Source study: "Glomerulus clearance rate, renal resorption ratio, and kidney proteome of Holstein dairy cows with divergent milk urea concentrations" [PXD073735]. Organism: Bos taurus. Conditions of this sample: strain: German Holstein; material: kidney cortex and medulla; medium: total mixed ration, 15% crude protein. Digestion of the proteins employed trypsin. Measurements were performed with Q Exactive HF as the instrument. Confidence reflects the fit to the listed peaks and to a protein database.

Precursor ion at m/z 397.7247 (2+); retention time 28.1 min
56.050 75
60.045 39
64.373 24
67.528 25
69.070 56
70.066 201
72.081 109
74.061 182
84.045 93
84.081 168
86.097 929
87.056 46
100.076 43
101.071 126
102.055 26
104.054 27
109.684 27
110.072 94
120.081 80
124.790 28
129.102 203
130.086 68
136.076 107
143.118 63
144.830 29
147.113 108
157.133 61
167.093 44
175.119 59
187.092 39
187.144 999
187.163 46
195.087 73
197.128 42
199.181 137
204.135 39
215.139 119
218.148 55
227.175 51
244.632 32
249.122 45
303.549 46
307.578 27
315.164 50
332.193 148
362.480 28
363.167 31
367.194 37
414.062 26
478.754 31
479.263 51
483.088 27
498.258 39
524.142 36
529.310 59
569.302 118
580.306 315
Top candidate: TLTFNAK
Confidence: confident, 99%
Modifications: none
Elemental formula: C36H59N9O11
Theoretical neutral mass: 793.4334 Da
Error: +1.8 ppm
Bonds covered: 5 of 6
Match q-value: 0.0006
Protein: B-box and SPRY domain containing (BSPRY, F1MKU3)
Residues: 261-267
Organism: Bos taurus
Neutral mass: 793.435 Da
Residues whose order the peaks leave open: T1-L2
Peak annotations:
56.050 75 unknown
60.045 39 unknown
64.373 24 unknown
67.528 25 unknown
69.070 56 unknown
70.066 201 unknown
72.081 109 unknown
74.061 182 a1
84.045 93 unknown
84.081 168 immonium K-NH3
86.097 929 immonium L/I
87.056 46 immonium N
100.076 43 unknown
101.071 126 unknown
102.055 26 unknown
104.054 27 unknown
109.684 27 unknown
110.072 94 unknown
120.081 80 immonium F
124.790 28 unknown
129.102 203 y1-H2O
130.086 68 y1-NH3
136.076 107 unknown
143.118 63 unknown
144.830 29 unknown
147.113 108 y1
157.133 61 unknown
167.093 44 unknown
175.119 59 unknown
187.092 39 unknown
187.144 999 a2
187.163 46 unknown
195.087 73 unknown
197.128 42 b2-H2O
199.181 137 unknown
204.135 39 unknown
215.139 119 b2
218.148 55 y2
227.175 51 unknown
244.632 32 unknown
249.122 45 int(TF)
303.549 46 unknown
307.578 27 unknown
315.164 50 y3-NH3
332.193 148 y3
362.480 28 unknown
363.167 31 int(TFN)
367.194 37 unknown
414.062 26 unknown
478.754 31 unknown
479.263 51 y4
483.088 27 unknown
498.258 39 unknown
524.142 36 unknown
529.310 59 unknown
569.302 118 unknown
580.306 315 y5